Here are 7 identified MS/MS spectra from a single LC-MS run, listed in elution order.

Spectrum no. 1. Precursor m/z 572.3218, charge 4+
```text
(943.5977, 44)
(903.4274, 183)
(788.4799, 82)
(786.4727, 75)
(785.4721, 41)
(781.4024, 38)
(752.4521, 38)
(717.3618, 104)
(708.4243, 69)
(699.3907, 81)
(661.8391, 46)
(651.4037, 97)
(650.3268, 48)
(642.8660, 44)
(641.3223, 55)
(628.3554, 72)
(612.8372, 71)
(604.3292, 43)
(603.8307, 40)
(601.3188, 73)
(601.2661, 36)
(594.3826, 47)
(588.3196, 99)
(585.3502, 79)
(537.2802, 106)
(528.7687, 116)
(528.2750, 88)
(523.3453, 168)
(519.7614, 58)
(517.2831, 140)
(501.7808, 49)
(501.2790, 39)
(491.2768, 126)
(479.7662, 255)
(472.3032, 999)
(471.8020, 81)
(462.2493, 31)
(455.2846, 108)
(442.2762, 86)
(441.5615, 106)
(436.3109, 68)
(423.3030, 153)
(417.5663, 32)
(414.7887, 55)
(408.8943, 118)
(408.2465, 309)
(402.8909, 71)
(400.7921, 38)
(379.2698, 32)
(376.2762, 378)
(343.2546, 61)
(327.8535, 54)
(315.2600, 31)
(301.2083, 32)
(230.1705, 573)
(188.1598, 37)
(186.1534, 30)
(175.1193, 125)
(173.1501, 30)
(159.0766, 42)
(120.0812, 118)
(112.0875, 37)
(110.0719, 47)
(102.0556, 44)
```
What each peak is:
m/z 102.0556: imm(E)
m/z 120.0812: imm(F)
m/z 230.1705: whole tag
m/z 315.2600: a1
m/z 343.2546: b1
m/z 376.2762: y1
m/z 379.2698: b3(2+)
m/z 414.7887: b4(2+)
m/z 472.3032: b5(2+)
m/z 523.3453: y2
m/z 585.3502: b7(2+)
m/z 594.3826: y3
m/z 651.4037: y4
m/z 661.8391: b8(2+)
m/z 752.4521: y5
m/z 943.5977: b5
Match: [TMT6plex]-LK[TMT6plex]GADPEDVITGAFK[TMT6plex], carrying a calcium ion in place of two protons (+37.947 Da) at an undetermined site
Assignment confidence: high

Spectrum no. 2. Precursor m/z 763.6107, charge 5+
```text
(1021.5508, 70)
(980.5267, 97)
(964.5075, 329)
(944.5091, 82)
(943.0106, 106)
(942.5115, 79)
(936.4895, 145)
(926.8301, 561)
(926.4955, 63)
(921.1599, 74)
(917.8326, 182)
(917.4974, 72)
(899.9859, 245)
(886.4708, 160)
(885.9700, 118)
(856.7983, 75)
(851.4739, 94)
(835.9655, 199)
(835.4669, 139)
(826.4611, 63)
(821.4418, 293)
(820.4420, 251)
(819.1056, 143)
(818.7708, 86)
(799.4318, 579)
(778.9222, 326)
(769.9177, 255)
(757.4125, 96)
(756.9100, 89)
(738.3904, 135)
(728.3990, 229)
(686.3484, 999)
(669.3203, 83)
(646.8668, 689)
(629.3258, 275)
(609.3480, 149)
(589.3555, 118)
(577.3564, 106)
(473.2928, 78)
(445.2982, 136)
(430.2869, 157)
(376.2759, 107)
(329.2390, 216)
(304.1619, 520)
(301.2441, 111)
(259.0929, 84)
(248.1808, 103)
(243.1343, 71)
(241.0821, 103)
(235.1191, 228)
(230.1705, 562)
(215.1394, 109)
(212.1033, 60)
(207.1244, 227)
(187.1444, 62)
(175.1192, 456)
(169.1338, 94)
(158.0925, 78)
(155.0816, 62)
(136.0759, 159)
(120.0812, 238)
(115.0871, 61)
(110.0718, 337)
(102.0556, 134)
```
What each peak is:
m/z 102.0556: imm(E)
m/z 110.0718: imm(H)
m/z 120.0812: imm(F)
m/z 136.0759: imm(Y)
m/z 155.0816: internal-GP
m/z 158.0925: y1-NH3
m/z 175.1192: y1
m/z 187.1444: internal-TI-CO
m/z 207.1244: internal-PH-CO
m/z 212.1033: internal-PN
m/z 215.1394: internal-TI
m/z 230.1705: whole tag
m/z 235.1191: internal-PH
m/z 241.0821: internal-EE-H2O
m/z 243.1343: internal-IE
m/z 259.0929: internal-EE
m/z 301.2441: a1
m/z 304.1619: y2
m/z 329.2390: b1
m/z 430.2869: b2
m/z 445.2982: internal-DK[TMT6plex]-CO
m/z 473.2928: internal-DK[TMT6plex]
m/z 577.3564: b3
m/z 589.3555: b6(2+)
m/z 629.3258: y5
m/z 646.8668: b7(2+)
m/z 669.3203: y6-NH3
m/z 686.3484: y6
m/z 728.3990: b8(2+)
m/z 757.4125: y13(2+)
m/z 769.9177: b9-H2O(2+)
m/z 778.9222: b9(2+)
m/z 799.4318: y7
m/z 818.7708: b17(3+)
m/z 819.1056: b17(3+) M+1
m/z 820.4420: b5
m/z 821.4418: y15(2+)
m/z 826.4611: b10-H2O(2+)
m/z 835.4669: b10(2+)
m/z 835.9655: b10(2+) M+1
m/z 885.9700: y16(2+)
m/z 886.4708: y16(2+) M+1
m/z 899.9859: b11(2+)
m/z 926.8301: b20(3+)
m/z 936.4895: y8
m/z 942.5115: y17(2+)
m/z 943.0106: y17(2+) M+1
m/z 964.5075: b12(2+)
Match: [TMT6plex]-VTFQDK[TMT6plex]DYTIEEIEAGRLPNPHLGPVEER as its M+3 isotope
Assignment confidence: very high
Calculated monoisotopic mass: 3809.9994 Da

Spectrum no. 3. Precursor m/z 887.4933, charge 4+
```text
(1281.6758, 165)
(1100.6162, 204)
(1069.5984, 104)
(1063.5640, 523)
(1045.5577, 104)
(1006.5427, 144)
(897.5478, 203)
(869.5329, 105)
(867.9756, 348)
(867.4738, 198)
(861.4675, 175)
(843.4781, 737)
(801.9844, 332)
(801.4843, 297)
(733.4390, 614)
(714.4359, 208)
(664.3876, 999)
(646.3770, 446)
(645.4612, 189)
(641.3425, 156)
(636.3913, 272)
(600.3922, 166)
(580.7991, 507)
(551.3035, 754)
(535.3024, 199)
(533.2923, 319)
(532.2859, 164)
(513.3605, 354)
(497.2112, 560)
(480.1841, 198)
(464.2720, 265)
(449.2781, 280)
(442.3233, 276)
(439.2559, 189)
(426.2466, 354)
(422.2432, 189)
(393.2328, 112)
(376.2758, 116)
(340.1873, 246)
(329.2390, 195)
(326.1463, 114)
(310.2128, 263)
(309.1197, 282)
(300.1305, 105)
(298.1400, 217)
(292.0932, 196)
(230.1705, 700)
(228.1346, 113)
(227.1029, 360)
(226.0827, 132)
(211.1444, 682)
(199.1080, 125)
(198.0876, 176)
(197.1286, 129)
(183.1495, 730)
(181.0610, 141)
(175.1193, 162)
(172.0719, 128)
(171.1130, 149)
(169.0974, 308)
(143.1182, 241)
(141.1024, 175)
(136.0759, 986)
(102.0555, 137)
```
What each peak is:
m/z 102.0555: imm(E)
m/z 136.0759: imm(Y)
m/z 175.1193: y1
m/z 228.1346: internal-GIG
m/z 230.1705: whole tag
m/z 298.1400: internal-PAE
m/z 329.2390: b1
m/z 426.2466: y4
m/z 442.3233: b2
m/z 513.3605: b3
m/z 600.3922: b4
m/z 714.4359: b5
m/z 733.4390: y7
m/z 801.4843: y13(2+)
m/z 801.9844: y13(2+) M+1
m/z 843.4781: b6
m/z 869.5329: internal-PVK[TMT6plex]VSE
m/z 1006.5427: b7
m/z 1045.5577: b8-H2O
m/z 1063.5640: b8
m/z 1100.6162: y19(2+)
Match: [TMT6plex]-VLASNEYGIGLPAETAEPVK[TMT6plex]VSEPPLPPGR as its M+1 isotope
Assignment confidence: high
Calculated monoisotopic mass: 3544.9547 Da

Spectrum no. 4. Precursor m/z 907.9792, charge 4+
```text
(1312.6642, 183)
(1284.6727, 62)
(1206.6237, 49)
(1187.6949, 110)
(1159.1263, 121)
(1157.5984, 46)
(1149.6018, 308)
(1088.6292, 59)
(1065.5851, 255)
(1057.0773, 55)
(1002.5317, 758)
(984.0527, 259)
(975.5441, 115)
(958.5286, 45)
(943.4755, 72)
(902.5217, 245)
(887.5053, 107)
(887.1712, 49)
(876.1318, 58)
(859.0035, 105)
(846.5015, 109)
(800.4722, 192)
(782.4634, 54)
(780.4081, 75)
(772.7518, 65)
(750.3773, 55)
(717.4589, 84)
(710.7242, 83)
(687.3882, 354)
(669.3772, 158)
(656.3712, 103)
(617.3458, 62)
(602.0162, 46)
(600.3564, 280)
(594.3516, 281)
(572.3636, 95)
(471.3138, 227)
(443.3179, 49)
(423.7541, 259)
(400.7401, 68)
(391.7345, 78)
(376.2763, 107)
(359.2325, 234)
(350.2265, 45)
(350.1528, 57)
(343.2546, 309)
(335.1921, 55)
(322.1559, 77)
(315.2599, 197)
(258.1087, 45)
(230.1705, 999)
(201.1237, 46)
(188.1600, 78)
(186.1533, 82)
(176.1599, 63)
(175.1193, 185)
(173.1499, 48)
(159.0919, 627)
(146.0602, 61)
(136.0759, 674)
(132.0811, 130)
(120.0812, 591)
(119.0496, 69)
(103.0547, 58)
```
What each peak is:
m/z 120.0812: imm(F)
m/z 136.0759: imm(Y)
m/z 159.0919: imm(W)
m/z 175.1193: y1
m/z 201.1237: internal-SI
m/z 230.1705: whole tag
m/z 258.1087: internal-QE
m/z 315.2599: a1
m/z 322.1559: internal-YW-CO
m/z 343.2546: b1
m/z 350.1528: internal-YW
m/z 359.2325: y4(2+)
m/z 423.7541: y5(2+)
m/z 443.3179: a2
m/z 471.3138: b2
m/z 572.3636: a3
m/z 594.3516: y8(2+)
m/z 600.3564: b3
m/z 602.0162: y12(3+)
m/z 617.3458: internal-SGK[TMT6plex]D
m/z 656.3712: y13(3+)
m/z 669.3772: b4-H2O
m/z 687.3882: b4
m/z 710.7242: y14(3+)
m/z 717.4589: y4
m/z 772.7518: y15(3+)
m/z 782.4634: b5-H2O
m/z 800.4722: b5
m/z 846.5015: y5
m/z 859.0035: y11(2+)
m/z 876.1318: y17(3+)
m/z 887.5053: b6
m/z 902.5217: y12(2+)
m/z 943.4755: y19(3+)
m/z 975.5441: y6
m/z 984.0527: y13(2+)
m/z 1002.5317: b7
m/z 1057.0773: y14-NH3(2+)
m/z 1065.5851: y14(2+)
m/z 1088.6292: y7
m/z 1149.6018: b8
m/z 1187.6949: y8
m/z 1284.6727: a9
m/z 1312.6642: b9
Match: [TMT6plex]-LQESISDFYWYYSGK[TMT6plex]DVIEEQGK[TMT6plex]R as its M+1 isotope
Assignment confidence: very high
Calculated monoisotopic mass: 3626.8865 Da

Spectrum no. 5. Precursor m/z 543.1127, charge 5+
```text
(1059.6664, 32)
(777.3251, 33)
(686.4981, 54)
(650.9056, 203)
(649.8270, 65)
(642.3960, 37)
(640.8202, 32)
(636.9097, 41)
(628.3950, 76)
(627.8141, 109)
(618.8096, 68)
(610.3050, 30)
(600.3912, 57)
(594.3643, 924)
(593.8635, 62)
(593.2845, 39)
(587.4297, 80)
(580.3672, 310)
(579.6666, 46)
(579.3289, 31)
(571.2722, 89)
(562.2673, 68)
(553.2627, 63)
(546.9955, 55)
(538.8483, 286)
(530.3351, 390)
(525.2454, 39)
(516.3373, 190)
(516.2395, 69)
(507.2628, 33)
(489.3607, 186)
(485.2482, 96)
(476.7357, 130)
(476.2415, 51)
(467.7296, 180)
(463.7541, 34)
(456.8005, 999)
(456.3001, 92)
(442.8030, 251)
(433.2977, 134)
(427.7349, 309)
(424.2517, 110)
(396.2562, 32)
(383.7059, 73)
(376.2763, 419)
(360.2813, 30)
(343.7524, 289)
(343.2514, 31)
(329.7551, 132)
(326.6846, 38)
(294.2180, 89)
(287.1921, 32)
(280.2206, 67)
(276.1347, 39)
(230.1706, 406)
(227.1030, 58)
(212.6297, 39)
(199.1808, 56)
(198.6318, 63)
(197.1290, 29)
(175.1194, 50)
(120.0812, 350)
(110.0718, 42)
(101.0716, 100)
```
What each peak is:
m/z 101.0716: imm(Q)
m/z 120.0812: imm(F)
m/z 197.1290: internal-VP
m/z 227.1030: internal-PE
m/z 230.1706: whole tag
m/z 276.1347: internal-FQ
m/z 294.2180: b1(2+)
m/z 343.7524: b2(2+)
m/z 376.2763: y1
m/z 456.8005: b4(2+)
m/z 489.3607: y2
m/z 507.2628: y7(2+)
m/z 530.3351: b5(2+)
m/z 587.4297: b1
m/z 593.2845: y9(2+)
m/z 594.3643: b6(2+)
m/z 600.3912: y3-NH3
m/z 640.8202: y10-H2O(2+)
m/z 642.3960: b7-NH3(2+)
m/z 649.8270: y10(2+)
m/z 650.9056: b7(2+)
m/z 686.4981: b2
m/z 1059.6664: b5
Match: [TMT6plex]-K[TMT6plex]VPEFQLLIGDDATAQLK[TMT6plex] + a calcium ion in place of two protons (+37.947 Da) (site open)
Assignment confidence: high

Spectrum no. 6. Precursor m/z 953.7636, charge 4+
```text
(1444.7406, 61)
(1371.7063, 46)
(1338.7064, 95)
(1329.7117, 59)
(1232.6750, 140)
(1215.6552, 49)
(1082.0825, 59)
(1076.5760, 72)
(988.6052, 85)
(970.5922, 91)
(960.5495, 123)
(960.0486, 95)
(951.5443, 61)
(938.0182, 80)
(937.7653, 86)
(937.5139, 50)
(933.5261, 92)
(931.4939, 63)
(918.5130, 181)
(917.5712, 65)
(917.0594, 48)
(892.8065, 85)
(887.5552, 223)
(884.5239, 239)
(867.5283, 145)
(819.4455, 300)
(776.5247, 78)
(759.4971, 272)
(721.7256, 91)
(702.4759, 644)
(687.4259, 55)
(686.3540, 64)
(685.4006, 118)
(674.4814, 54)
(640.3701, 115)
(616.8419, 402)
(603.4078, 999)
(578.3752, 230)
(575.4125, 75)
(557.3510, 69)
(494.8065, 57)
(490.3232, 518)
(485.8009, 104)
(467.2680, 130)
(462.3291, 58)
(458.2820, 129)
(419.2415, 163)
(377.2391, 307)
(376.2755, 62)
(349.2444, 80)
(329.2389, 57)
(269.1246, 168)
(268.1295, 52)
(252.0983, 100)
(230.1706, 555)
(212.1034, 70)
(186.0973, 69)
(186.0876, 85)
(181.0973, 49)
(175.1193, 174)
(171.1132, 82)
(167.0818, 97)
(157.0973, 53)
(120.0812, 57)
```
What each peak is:
m/z 120.0812: imm(F)
m/z 157.0973: internal-VG
m/z 171.1132: internal-GI
m/z 175.1193: y1
m/z 186.0876: internal-GQ
m/z 230.1706: whole tag
m/z 349.2444: a1
m/z 377.2391: b1
m/z 419.2415: y3
m/z 462.3291: a2
m/z 467.2680: y8(2+)
m/z 490.3232: b2
m/z 575.4125: a3
m/z 603.4078: b3
m/z 616.8419: y11(2+)
m/z 640.3701: y15(3+)
m/z 674.4814: a4
m/z 687.4259: internal-DLTK[TMT6plex]
m/z 702.4759: b4
m/z 721.7256: y17(3+)
m/z 759.4971: b5
m/z 887.5552: b6
m/z 892.8065: y22(3+)
m/z 933.5261: y8
m/z 937.5139: p-CH4SO(4+)
m/z 937.7653: p-CH4SO(4+) M+1
m/z 938.0182: p-CH4SO(4+) M+2
m/z 951.5443: y15-NH3(2+)
m/z 960.0486: y15(2+)
m/z 960.5495: y15(2+) M+1
m/z 970.5922: b7-H2O
m/z 988.6052: b7
m/z 1082.0825: y17(2+)
m/z 1215.6552: b9-NH3
m/z 1338.7064: y22(2+)
Match: [TMT6plex]-FLLVGQTM[Oxidation]PTSLDEDLTK[TMT6plex]DGIEALSSRPFR as its M+1 isotope
Assignment confidence: high
Calculated monoisotopic mass: 3810.0279 Da

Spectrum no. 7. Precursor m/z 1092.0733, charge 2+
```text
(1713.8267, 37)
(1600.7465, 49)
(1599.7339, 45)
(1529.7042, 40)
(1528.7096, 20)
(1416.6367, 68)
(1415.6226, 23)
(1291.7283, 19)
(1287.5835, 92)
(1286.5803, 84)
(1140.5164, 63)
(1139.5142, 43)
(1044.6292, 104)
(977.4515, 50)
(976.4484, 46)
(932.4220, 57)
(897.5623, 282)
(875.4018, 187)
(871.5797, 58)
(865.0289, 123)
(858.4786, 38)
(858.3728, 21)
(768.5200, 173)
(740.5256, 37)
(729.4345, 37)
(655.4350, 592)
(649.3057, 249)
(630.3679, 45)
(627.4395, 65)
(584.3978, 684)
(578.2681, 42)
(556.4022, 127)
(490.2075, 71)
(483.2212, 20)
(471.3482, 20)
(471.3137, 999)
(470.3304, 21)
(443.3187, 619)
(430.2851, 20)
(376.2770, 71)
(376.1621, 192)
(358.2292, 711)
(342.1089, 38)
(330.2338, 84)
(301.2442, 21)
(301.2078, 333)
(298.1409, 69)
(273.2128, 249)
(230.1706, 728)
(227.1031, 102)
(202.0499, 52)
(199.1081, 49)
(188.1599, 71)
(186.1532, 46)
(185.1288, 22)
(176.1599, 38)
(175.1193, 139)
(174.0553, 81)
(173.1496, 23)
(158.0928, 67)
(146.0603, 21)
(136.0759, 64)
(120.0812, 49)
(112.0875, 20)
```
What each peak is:
m/z 112.0875: imm(R-NH3)
m/z 120.0812: imm(F)
m/z 136.0759: imm(Y)
m/z 158.0928: y1-NH3
m/z 175.1193: y1
m/z 185.1288: internal-LA
m/z 199.1081: internal-TP
m/z 227.1031: internal-PE
m/z 230.1706: whole tag
m/z 273.2128: a1
m/z 298.1409: internal-PEA
m/z 301.2078: b1
m/z 330.2338: a2
m/z 358.2292: b2
m/z 376.1621: y2-NH3
m/z 443.3187: a3
m/z 471.3137: b3
m/z 483.2212: internal-PEAAN
m/z 490.2075: y3-NH3
m/z 556.4022: a4
m/z 578.2681: y4
m/z 584.3978: b4
m/z 627.4395: a5
m/z 649.3057: y5
m/z 655.4350: b5
m/z 740.5256: a6
m/z 768.5200: b6
m/z 858.3728: y7-NH3
m/z 875.4018: y7
m/z 897.5623: b7
m/z 976.4484: y8
m/z 977.4515: y8 M+1
m/z 1044.6292: b8
m/z 1139.5142: y9
m/z 1286.5803: y10
m/z 1287.5835: y10 M+1
m/z 1415.6226: y11
m/z 1528.7096: y12
m/z 1599.7339: y13
m/z 1600.7465: y13 M+1
Match: [TMT6plex]-AGLLALEFYTPEAANW[Dioxidation]R
Assignment confidence: high
Calculated monoisotopic mass: 2182.1262 Da; Mass error: +2.7 ppm

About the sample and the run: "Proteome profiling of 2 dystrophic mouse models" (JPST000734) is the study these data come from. Sample source (organism): Mus musculus. Recorded for this sample: strain: C57BL/6 background; material: tibialis anterior muscle; health: mixed: healthy and Duchenne muscular dystrophy models; time: 16 weeks of age; multiplexed genotypes: wild type, mdx, mdx52 (3 mice each); fraction: IEF fraction 51. Digested with trypsin. Instrument: Q Exactive (fragmentation by HCD).